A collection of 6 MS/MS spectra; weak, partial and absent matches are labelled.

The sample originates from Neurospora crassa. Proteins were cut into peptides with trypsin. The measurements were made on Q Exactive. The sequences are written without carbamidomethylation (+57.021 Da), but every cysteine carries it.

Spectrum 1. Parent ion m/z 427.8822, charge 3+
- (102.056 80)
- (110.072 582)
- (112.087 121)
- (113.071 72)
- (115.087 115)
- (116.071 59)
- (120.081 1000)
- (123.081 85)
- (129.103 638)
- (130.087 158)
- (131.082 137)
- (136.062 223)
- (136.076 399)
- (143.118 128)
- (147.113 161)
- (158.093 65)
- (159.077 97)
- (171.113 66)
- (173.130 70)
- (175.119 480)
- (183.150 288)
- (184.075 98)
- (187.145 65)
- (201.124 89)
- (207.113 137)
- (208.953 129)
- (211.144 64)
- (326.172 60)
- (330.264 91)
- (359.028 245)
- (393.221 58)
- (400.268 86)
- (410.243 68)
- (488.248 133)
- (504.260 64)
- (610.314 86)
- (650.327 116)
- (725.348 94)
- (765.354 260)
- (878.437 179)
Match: KGMSLIM(ox)M(ox)PNK
ID confidence: 50%
Other possibilities: KGM(ox)SLIM(ox)MPNK (prob. 5%); other (prob. 45%)
Localization is not certain.
Fragment assignments (first sequence): 129.103 is y1-H2O; 130.087 is y1-NH3; 131.082 is y2++; 147.113 is y1; 765.354 is y6; 878.437 is y7

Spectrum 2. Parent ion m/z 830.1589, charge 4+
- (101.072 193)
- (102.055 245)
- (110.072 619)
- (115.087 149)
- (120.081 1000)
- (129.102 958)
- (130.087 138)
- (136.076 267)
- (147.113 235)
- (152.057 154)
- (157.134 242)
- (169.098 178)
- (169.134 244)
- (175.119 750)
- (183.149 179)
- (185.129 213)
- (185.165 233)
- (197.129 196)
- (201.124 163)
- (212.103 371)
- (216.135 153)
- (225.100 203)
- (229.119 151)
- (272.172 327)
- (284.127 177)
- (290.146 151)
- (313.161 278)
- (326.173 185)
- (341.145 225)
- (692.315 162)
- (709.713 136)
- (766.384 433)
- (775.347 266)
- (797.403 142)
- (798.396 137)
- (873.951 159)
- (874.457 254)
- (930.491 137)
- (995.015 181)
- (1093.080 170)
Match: RSS(ph)PLATPNEPVEISKPNYFQIPPREDR
ID confidence: 70%
Other possibilities: RS(ph)SPLATPNEPVEISKPNYFQIPPREDR (prob. 20%)
Localization is not certain.
Taxon: Neurospora crassa
Fragment assignments (first sequence): 101.072 is Imm-Q; 102.055 is Imm-E; 120.081 is Imm-F; 136.076 is Imm-Y; 175.119 is y1; 290.146 is y2; 313.161 is b3-H3PO4; 326.173 is int. EPV; 341.145 is int. PNE; 692.315 is b6; 766.384 is y12++; 775.347 is b7-H2O; 873.951 is y14++; 874.457 is y14++ isotope; 930.491 is y15++; 995.015 is y16++; 1093.080 is y18++

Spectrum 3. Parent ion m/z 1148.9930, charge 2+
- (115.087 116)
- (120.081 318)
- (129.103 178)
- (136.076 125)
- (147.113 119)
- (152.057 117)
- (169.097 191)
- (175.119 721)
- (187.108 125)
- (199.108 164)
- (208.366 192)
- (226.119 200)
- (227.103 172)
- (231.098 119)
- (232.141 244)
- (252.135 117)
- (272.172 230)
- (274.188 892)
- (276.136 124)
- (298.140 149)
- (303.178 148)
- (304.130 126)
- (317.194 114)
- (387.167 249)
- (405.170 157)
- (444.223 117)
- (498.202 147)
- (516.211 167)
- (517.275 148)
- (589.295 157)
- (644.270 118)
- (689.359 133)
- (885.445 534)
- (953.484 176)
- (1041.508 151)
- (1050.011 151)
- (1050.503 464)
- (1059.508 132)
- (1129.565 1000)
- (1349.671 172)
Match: SSFTEQS(ph)TGYPFPQAAEDVR
ID confidence: 30%
Other possibilities: S(ph)SFTEQSTGYPFPQAAEDVR (prob. 20%); SSFTEQST(ph)GYPFPQAAEDVR (prob. 20%); SSFT(ph)EQSTGYPFPQAAEDVR (prob. 10%); other (prob. 20%)
Localization is not certain.
Fragment assignments (first sequence): 120.081 is Imm-F; 136.076 is Imm-Y; 175.119 is y1; 226.119 is int. PQ; 231.098 is int. TE; 274.188 is y2; 304.130 is b3-H2O; 444.223 is int. FPQA; 589.295 is y5; 885.445 is y8; 1129.565 is y10

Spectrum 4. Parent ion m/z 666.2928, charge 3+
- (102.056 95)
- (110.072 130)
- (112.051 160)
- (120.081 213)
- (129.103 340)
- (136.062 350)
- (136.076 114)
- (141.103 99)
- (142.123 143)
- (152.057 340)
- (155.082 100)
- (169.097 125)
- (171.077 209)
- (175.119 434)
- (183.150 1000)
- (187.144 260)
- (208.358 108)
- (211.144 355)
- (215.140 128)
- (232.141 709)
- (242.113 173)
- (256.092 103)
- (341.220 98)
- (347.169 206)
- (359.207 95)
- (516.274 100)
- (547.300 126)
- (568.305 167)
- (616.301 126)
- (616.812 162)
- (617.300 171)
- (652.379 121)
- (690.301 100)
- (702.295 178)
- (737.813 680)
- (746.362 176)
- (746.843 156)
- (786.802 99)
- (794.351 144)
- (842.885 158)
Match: LTPIAGS(ph)EVNDDRSDDGR
ID confidence: 50%
Other possibilities: LTPIAGSEVNDDRS(ph)DDGR (prob. 40%)
Localization is not certain.
Taxon: Neurospora crassa
Fragment assignments (first sequence): 102.056 is Imm-E; 175.119 is y1; 187.144 is a2; 215.140 is b2; 232.141 is y2; 347.169 is y3; 702.295 is y13-H3PO4++; 737.813 is y14-H3PO4++; 786.802 is y14++; 794.351 is y15-H3PO4++; 842.885 is y16-H3PO4++

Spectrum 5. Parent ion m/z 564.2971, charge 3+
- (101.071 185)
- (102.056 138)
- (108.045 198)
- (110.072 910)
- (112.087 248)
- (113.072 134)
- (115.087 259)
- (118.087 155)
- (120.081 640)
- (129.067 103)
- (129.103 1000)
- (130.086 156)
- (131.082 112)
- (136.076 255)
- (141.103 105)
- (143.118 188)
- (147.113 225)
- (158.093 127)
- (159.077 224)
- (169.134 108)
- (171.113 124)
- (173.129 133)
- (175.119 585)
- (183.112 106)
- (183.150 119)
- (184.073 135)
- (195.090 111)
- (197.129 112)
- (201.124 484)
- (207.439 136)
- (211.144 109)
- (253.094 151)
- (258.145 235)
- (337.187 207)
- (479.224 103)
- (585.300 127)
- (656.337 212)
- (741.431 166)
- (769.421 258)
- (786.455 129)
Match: ARVEEALKDFNAAGTV
ID confidence: 90%
Bonds covered: 4 of 15
Taxon: Neurospora crassa
Fragment assignments: 102.056 is Imm-E; 112.087 is Imm-R-NH3; 118.087 is y1; 120.081 is Imm-F; 201.124 is y2-H2O; 258.145 is y3-H2O; 585.300 is b5; 656.337 is b6; 769.421 is b7

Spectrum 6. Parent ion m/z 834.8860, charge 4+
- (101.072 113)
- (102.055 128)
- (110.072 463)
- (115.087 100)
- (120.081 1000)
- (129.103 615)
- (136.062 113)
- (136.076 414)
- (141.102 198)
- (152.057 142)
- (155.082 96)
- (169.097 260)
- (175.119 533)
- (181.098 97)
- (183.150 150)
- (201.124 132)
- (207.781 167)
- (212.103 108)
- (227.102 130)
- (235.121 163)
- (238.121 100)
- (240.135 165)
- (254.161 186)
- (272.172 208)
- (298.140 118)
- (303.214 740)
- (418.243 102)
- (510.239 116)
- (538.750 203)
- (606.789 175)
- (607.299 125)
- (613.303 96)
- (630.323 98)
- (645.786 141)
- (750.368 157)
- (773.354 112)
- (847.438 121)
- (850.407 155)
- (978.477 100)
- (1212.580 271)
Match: RPNSTGHGPDGMT(ph)PGTPLSALPHQGYPDDKR
ID confidence: 80%
Other possibilities: RPNSTGHGPDGMTPGT(ph)PLSALPHQGYPDDKR (prob. 10%)
Localization is not certain.
Taxon: Neurospora crassa
Fragment assignments (first sequence): 101.072 is Imm-Q; 110.072 is Imm-H; 136.076 is Imm-Y; 155.082 is int. GP; 175.119 is y1; 201.124 is int. LS; 212.103 is int. PN; 235.121 is int. PH; 254.161 is b2; 303.214 is y2; 418.243 is y3; 510.239 is b10++; 538.750 is b11++; 606.789 is y10++; 613.303 is b6; 630.323 is y5; 645.786 is b13-H3PO4++; 750.368 is b7; 773.354 is y21+++; 847.438 is y15++; 850.407 is y7; 978.477 is y8; 1212.580 is y10